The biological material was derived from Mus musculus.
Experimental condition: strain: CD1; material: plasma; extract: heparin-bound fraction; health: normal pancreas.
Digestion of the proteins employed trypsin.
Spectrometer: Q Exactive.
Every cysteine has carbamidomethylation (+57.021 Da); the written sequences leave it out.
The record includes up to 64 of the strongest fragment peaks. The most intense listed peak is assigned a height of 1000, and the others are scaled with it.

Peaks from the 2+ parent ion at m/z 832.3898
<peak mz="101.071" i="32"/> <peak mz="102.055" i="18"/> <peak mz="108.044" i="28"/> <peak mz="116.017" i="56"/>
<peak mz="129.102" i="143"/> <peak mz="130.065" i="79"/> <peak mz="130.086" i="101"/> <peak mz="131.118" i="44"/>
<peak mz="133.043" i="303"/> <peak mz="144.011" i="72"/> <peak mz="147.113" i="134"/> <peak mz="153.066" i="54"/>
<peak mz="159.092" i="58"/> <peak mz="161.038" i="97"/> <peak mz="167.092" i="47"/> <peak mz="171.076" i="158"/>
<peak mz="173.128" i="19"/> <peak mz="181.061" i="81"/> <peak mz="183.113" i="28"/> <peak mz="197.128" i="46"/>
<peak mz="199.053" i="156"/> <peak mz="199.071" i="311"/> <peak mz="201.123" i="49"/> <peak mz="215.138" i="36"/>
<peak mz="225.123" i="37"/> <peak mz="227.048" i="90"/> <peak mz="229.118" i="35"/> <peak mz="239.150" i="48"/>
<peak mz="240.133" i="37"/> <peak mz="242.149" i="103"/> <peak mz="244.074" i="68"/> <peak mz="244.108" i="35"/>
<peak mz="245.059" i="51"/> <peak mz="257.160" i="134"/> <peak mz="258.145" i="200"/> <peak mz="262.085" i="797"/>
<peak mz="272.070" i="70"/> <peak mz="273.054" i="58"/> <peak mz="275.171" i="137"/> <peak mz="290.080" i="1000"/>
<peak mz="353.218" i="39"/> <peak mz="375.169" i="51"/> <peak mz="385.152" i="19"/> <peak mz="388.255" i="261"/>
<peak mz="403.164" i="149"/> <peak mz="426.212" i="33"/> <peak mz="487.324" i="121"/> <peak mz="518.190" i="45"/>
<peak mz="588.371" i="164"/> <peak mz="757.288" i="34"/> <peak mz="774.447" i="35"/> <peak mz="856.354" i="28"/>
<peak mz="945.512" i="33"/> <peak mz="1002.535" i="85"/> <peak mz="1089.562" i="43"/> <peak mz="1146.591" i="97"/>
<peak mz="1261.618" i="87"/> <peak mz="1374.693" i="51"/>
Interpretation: CEIDGSGNGWTVLQK
Certainty: almost certain, 99%
Could also be: none found
Modifications: only the fixed ones; Molecular formula: C70H110N20O25S; Precursor mass error: -1.3 ppm; Intensity explained: 72%; Taxon: Mus musculus; Measured neutral mass: 1662.765 Da; Cleavage: one end was not made by the enzyme
Explained peaks: 101.071 (Q immonium), 102.055 (E immonium), 129.102 (y1-18), 130.086 (y1-17), 133.043 (a1), 147.113 (y1), 159.092 (W immonium), 173.128 (internal TV-28), 183.113 (internal TV-18), 201.123 (internal TV), 229.118 (internal ID), 242.149 (internal LQ), 244.108 (internal GW), 257.160 (y2-18), 258.145 (y2-17), 262.085 (a2), 272.070 (b2-18), 275.171 (y2), 290.080 (b2), 375.169 (a3), 385.152 (b3-18), 388.255 (y3), 403.164 (b3), 487.324 (y4), 518.190 (b4), 588.371 (y5), 774.447 (y6), 945.512 (y8), 1002.535 (y9), 1089.562 (y10), 1146.591 (y11), 1261.618 (y12), 1374.693 (y13)